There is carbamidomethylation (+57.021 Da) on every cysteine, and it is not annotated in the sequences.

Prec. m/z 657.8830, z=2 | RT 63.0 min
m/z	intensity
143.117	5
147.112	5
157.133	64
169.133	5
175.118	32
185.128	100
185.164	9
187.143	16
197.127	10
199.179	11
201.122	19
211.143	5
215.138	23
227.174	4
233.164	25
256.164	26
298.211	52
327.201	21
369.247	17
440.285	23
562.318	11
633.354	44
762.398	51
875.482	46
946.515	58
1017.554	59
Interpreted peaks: 147.11 [y1 +K], 562.32 [y6], 633.35 [y7 +A], 762.40 [y8 +E], 875.48 [y9 +L], 946.52 [y10 +A], 1017.55 [y11 +A], 185.13 [b2 +AL], 298.21 [b3 +L], 369.25 [b4 +A], 440.29 [b5 +A], 201.12 [y2-NH3], 157.13 [a2], 199.18 [internal-LL-CO], 227.17 [internal-LL], 256.16 [internal-LAA]
Matches:
1) ALLAALEAASSVAK, 99%
PTMs: none
Precursor mass error: -3.1 ppm
Observed mass: 1313.751 Da

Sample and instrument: Sample conditions: organism: Homo sapiens; material: dental calculus (ancient). Protease for the digest: trypsin. MS/MS acquired on Q Exactive HF.